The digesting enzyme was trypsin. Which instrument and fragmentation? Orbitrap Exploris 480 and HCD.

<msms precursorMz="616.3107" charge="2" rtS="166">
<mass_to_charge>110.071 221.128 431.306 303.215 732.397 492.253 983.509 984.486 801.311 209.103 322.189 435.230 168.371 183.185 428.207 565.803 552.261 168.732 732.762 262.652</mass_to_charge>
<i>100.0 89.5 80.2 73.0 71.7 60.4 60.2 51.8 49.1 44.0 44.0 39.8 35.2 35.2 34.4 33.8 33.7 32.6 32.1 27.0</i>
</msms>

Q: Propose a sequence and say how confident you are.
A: TFGGHGEDKRK, probability 99%

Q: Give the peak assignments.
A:
m/z 110.071: H immonium
m/z 221.128: a2
m/z 431.306: y3
m/z 303.215: y2
m/z 732.397: y6
m/z 492.253: y9++
m/z 983.509: y9
m/z 801.311: b8
m/z 435.230: y7++

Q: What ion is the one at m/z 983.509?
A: m/z 983.509, ion y9, the last 9 residues (GGHGEDKRK), charge 1+.

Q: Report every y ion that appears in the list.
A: y2, y3, y6, y7 and y9.